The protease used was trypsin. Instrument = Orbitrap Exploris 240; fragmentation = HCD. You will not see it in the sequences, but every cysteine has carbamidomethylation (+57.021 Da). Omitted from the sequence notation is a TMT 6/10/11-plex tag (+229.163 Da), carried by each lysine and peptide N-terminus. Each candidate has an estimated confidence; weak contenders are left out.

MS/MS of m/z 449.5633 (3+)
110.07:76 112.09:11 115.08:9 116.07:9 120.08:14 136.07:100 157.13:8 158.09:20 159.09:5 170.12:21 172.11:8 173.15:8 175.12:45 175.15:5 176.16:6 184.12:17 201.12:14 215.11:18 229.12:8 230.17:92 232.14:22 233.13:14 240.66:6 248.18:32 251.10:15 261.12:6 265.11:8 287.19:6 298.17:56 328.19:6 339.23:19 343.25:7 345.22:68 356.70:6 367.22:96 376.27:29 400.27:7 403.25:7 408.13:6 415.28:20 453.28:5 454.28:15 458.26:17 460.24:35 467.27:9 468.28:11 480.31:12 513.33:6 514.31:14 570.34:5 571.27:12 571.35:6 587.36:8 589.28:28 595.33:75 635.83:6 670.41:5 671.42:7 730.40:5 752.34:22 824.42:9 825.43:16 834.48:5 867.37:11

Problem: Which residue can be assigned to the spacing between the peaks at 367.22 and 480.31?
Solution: Delta = 113.09; match: leucine or isoleucine (L/I) (residue mass 113.08).

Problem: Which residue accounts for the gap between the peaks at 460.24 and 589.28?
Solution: The gap amounts to 129.04; the matching residue is glutamate (E) at residue mass 129.04.

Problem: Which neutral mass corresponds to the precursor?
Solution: 1345.668 Da [(m/z − 1.00728) × 3].

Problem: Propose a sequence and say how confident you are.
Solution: HLDYEDLGR
Estimated confidence: 0.99

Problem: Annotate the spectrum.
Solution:
136.07 immonium Y
367.22 b1
230.17 intact tag
110.07 immonium H
595.33 b3
345.22 y3
298.17 b3(2+)
175.12 y1
460.24 y4
589.28 y5
752.34 y6
232.14 y2
158.09 y1-NH3
339.23 a1
215.11 y2-NH3
184.12 b1(2+)
201.12 LD-CO internal
571.27 y5-H2O
480.31 b2
112.09 immonium R-NH3
867.37 y7
229.12 LD internal
408.13 DYE internal
240.66 b2(2+)
328.19 y3-NH3

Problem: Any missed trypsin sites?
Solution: Missed cleavages: none.

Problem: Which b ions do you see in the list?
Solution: b1, b2 and b3.

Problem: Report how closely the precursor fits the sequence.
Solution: Calculated m/z: 449.5682; error: -11.0 ppm.

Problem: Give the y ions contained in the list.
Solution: y1, y2, y3, y4, y5, y6 and y7.